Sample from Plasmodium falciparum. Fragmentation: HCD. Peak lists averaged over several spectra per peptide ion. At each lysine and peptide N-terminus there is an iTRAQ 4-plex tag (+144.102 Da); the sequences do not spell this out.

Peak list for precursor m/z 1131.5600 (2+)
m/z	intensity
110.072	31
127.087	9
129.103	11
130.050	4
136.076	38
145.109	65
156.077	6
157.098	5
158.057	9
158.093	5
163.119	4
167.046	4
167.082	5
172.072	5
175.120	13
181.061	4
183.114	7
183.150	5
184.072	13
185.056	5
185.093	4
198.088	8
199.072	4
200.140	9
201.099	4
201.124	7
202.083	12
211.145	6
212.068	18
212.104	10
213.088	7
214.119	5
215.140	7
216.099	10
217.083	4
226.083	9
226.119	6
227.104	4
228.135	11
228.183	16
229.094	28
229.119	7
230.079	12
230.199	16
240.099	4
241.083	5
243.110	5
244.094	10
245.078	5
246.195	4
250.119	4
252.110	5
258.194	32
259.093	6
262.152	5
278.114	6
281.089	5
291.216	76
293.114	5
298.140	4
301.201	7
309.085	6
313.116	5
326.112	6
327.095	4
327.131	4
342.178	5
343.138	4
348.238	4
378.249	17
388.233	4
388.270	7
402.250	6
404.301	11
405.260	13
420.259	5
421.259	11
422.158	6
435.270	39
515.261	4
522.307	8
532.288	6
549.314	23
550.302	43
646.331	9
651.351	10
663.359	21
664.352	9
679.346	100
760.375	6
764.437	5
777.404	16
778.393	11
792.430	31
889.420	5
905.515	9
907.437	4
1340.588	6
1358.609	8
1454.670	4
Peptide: IYEEILSNSYENNNGSK [very high]
Chemical formula: C92[13C]6H152N24[15N]2O35 | Explained intensity: 63% | Bond coverage: 12 of 16
Fragment matches:
291.216	y1
378.249	y2
435.270	y3
549.314	y4
663.359	y5
777.404	y6
258.194	b1
421.259	b2
550.302	b3
679.346	b4
792.430	b5
905.515	b6
646.331	y5-NH3
760.375	y6-NH3
889.420	y7-NH3
1340.588	y11-NH3
532.288	b3-H2O
230.199	a1
522.307	a3
651.351	a4
764.437	a5
172.072	int. NG
183.114	int. LS-H2O
184.072	int. SN-H2O
201.099	int. NN-CO
201.124	int. LS
202.083	int. SN
216.099	int. EN-CO
226.083	int. EN-H2O
229.094	int. NN
241.083	int. EE-H2O
244.094	int. EN
259.093	int. EE
293.114	int. YE
343.138	int. NNN
422.158	int. YEE
136.076	imm. Y
145.109	intact tag
664.352	y5 iso1